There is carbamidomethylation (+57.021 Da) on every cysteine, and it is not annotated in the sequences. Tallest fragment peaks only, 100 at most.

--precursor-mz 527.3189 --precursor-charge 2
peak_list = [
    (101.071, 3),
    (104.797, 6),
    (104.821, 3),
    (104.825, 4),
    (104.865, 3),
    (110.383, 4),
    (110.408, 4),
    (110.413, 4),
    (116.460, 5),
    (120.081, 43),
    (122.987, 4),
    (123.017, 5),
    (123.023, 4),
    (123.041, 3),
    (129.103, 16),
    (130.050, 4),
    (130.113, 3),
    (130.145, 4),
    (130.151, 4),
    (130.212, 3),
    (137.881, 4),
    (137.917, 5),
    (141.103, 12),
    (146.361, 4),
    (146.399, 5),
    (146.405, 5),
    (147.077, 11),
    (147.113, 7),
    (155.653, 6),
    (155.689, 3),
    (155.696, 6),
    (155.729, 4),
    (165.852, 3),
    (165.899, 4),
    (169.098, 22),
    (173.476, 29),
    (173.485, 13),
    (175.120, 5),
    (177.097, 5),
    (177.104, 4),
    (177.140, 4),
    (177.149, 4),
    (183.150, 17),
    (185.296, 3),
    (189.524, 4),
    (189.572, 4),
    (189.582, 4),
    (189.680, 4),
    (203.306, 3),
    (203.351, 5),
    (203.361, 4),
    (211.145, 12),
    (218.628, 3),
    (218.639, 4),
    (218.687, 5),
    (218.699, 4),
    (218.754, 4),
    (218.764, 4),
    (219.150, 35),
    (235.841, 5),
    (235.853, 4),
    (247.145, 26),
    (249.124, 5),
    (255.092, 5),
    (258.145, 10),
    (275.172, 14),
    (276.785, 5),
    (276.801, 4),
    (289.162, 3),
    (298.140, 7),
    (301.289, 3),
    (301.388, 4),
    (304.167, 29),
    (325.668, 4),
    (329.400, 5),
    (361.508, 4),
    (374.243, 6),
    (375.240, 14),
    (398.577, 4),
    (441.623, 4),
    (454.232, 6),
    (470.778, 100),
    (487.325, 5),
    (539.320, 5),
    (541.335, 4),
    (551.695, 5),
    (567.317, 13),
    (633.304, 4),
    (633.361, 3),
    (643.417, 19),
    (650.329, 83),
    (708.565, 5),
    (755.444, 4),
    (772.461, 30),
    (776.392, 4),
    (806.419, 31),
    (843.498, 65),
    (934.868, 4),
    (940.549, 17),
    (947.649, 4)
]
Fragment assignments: y1 = 147.113, y2 = 275.172, y3 = 374.243, y4 = 487.325, y6 = 643.417, y7 = 772.461, y8 = 843.498, y9 = 940.549, y9²⁺ = 470.778, b2 = 211.145, b6 = 567.317, y1-H2O = 129.103, y2-NH3 = 258.145, a2 = 183.150, a6 = 539.320, int PAE = 298.140, int PAEGV = 454.232, immonium Q = 101.071
Peptide matches: {"LPAEGVLVQK": "99%"}
Precursor error: +0.2 ppm | Observed mass: 1052.623 Da

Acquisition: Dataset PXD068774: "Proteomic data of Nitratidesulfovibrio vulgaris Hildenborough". Taxonomy: Nitratidesulfovibrio vulgaris str. Hildenborough. Sample conditions: strain: Hildenborough DSM 644; material: whole cell pellet; treatment: no sulfamethoxazole; dose: 0 µM; medium: hydrogen, acetate, sulfate; time: day 31, late stationary phase; extract: tryptic digest of crude extract. enzyme=trypsin. Instrument = Orbitrap Fusion; fragmentation = HCD.